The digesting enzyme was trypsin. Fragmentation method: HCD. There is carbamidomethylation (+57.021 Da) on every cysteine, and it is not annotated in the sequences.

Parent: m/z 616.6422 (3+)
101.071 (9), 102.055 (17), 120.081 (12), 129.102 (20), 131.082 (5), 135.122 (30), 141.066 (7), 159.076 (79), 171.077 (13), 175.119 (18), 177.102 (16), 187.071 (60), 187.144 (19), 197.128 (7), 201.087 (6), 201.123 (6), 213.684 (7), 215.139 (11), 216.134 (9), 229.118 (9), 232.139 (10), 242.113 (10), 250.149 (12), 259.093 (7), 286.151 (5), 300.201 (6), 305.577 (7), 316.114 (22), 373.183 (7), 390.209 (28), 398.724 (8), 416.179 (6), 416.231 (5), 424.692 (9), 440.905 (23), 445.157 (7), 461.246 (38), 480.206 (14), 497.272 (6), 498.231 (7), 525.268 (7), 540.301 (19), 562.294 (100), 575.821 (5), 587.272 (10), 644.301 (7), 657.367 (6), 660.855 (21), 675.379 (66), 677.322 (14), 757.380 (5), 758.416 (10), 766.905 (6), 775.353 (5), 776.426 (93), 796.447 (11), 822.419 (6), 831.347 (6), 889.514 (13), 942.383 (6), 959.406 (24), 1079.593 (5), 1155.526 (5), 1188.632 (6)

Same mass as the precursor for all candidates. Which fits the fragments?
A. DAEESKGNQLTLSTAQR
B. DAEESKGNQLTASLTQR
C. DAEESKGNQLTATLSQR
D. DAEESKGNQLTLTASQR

Which one? D, DAEESKGNQLTLTASQR.

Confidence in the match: 99%
Fragment annotation:
| m/z | ion |
|---|---|
| 562.294 | y5 |
| 776.426 | y7 |
| 159.076 | a2 |
| 675.379 | y6 |
| 187.071 | b2 |
| 461.246 | y4 |
| 390.209 | y3 |
| 959.406 | b9 |
| 316.114 | b3 |
| 187.144 | int. LT-CO |
| 175.119 | y1 |
| 102.055 | imm(E) |
| 480.206 | b9²⁺ |
| 889.514 | y8 |
| 215.139 | int. LT |
| 758.416 | y7-H2O |
| 587.272 | b11²⁺ |
| 101.071 | imm(Q) |
| 216.134 | int. SK |
| 259.093 | int. EE |
| 445.157 | b4 |
| 373.183 | y3-NH3 |
| 197.128 | int. LT-H2O |
| 416.179 | b8²⁺ |
| 942.383 | b9-NH3 |
| 657.367 | y6-H2O |
| 766.905 | y14²⁺ |
| 1188.632 | y11 |
| 822.419 | y15-H2O²⁺ |
| 831.347 | b8 |
| 201.087 | int. AE |
| 286.151 | y2-NH3 |
| 1155.526 | b11-H2O |